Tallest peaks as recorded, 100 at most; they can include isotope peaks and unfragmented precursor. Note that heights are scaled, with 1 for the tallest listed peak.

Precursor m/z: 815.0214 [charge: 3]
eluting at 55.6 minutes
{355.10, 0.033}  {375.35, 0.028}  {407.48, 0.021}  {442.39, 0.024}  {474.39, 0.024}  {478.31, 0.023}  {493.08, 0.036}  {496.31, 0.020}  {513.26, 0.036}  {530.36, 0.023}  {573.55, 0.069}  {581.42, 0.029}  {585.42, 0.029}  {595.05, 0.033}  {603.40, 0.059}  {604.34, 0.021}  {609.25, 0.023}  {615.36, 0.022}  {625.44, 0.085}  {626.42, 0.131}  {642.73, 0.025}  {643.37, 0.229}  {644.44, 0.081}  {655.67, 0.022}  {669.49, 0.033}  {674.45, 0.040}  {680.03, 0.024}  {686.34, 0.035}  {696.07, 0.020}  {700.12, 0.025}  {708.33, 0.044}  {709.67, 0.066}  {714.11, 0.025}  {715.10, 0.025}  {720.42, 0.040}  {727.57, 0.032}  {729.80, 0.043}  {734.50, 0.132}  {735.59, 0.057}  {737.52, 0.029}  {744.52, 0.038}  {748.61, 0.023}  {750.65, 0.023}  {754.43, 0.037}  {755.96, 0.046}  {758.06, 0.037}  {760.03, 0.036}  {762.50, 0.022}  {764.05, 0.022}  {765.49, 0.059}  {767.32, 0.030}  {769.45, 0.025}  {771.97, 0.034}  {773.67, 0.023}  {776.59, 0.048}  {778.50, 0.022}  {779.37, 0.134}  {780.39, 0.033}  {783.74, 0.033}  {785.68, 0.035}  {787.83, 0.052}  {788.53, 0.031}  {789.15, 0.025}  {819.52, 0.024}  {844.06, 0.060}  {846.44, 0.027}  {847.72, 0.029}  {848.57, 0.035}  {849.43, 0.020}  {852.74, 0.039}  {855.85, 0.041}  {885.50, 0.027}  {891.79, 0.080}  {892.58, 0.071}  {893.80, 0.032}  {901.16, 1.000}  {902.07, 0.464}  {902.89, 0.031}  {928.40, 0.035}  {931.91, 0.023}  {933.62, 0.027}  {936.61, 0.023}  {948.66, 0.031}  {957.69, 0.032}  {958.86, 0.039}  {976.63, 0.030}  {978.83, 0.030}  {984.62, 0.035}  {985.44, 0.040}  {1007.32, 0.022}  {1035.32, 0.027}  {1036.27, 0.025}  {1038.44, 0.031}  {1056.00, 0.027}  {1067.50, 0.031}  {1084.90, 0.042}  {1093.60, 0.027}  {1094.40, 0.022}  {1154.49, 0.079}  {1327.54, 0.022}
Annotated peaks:
375.35: y3 +VEK
474.39: y4 +V
901.16: y15 2+
530.36: b5
643.37: b6 +L
928.40: b9 +PTS
891.79: y15-H2O 2+
625.44: b6-H2O
626.42: b6-NH3
734.50: y6 or b13 2+
644.44: b6 M+1
Best match: EQNSALPTSS(+79.97)QDEELMEVVEK
Confidence: 0.85
Lower-ranked matches: EQNSALPTS(+79.97)SQDEELMEVVEK - 0.05; EQNSALPT(+79.97)SSQDEELMEVVEK - 0.05
Positional isomers that this scan does not fully resolve.
Precursor error: -3.5 ppm; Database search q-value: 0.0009; Source protein: Serine/arginine repetitive matrix protein 2 (SRRM2, Q9UQ35); Position in protein: 1224-1244; Measured neutral mass: 2442.042 Da; Residues the ladder does not order: E1-A5, P7-S9, S10-E17, V19-K21

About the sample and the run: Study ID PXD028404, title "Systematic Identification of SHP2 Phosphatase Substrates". The biological material was derived from Homo sapiens. Sample details: strain: HEK293 SHP2 knockout; material: cells; genotype: SHP2 C459S/D425A substrate-trapping mutant; treatment: EGF; extract: global, PT66 phosphotyrosine antibody and PolyMAC enrichment. For digestion, trypsin was used. MS2 spectra: CID, acquired on LTQ Orbitrap Velos. Expect fragment mass errors of up to 0.5 m/z.